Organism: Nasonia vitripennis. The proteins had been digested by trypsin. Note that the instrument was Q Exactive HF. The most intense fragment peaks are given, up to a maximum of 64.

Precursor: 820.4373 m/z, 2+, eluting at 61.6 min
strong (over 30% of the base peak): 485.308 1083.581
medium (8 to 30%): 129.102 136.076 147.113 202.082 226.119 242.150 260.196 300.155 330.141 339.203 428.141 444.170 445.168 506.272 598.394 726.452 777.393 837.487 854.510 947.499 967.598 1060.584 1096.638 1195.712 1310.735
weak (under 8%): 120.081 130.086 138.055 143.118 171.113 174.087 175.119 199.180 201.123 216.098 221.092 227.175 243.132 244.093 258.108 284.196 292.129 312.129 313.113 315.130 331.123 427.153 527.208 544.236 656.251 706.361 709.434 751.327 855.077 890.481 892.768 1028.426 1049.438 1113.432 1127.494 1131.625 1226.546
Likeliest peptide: NSQDVELQQLPQLK
ID confidence: secure
Chemical formula: C70H118N20O25 | Theoretical neutral mass: 1638.8577 Da | Mass error: +1.4 ppm | Share of listed intensity explained: 62% | Taxon: Nasonia vitripennis | Measured neutral mass: 1638.860 Da
Marked peaks: y4 = 485.308; y9 = 1096.638; y8 = 967.598; b4 = 445.168; y11 = 1310.735; y1-H2O = 129.102; y5 = 598.394; y7 = 854.510; y1 = 147.113; int(PQ) = 226.119; y6 = 726.452; y10 = 1195.712; b4-NH3 = 428.141; int(QLP) = 339.203; b2 = 202.082; y7-NH3 = 837.487; y2 = 260.196; b3 = 330.141; int(LQ) = 242.150; int(QD) = 244.093; y1-NH3 = 130.086; int(EL) = 243.132; int(SQD) = 331.123; b5 = 544.236; b4-H2O = 427.153; b3-NH3 = 313.113; a2 = 174.087; b5-NH3 = 527.208; b3-H2O = 312.129; int(SQ) = 216.098; b6-NH3 = 656.251